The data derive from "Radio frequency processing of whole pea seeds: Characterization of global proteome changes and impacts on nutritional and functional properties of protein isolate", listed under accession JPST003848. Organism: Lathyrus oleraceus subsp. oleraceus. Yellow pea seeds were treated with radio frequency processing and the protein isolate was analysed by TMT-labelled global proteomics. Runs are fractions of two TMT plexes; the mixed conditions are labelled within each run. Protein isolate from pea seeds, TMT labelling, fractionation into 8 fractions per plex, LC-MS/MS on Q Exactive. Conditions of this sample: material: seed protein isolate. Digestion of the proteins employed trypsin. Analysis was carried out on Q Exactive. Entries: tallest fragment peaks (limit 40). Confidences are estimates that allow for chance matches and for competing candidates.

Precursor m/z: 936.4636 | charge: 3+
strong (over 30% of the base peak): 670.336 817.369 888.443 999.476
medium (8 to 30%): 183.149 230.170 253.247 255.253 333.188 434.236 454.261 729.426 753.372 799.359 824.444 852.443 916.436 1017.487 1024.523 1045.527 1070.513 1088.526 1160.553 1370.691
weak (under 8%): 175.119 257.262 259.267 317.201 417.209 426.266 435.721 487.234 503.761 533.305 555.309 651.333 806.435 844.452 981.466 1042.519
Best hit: [TMT6plex]-SHTDM[Oxidation]VTAIATPIDNSDM[Oxidation]IVTASR
Match confidence: 99%
Next best: none
Calculated mass: 2806.3680 Da
Intensity explained: 85%
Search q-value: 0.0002
Species: Pisum sativum
Stretches of unproven order: I9-I19, A22-S23
Peak annotations: {"y_1": 175.119, "intact tag": 230.170, "b_1": 317.201, "y_3": 333.188, "y_4-NH3": 417.209, "a_2": 426.266, "y_4": 434.236, "b_2": 454.261, "y_5": 533.305, "b_3": 555.309, "b_4": 670.336, "y_7-CH4SO": 729.426, "b_5-CH4SO": 753.372, "b_5-H2O": 799.359, "b_5": 817.369, "y_8-CH4SO": 844.452, "b_6-CH4SO": 852.443, "a_6": 888.443, "b_6": 916.436, "b_7-H2O": 999.476, "b_7": 1017.487, "b_8-CH4SO": 1024.523, "y_10-CH4SO": 1045.527, "b_8-H2O": 1070.513, "b_8": 1088.526, "y_11-CH4SO": 1160.553, "y_13-CH4SO": 1370.691}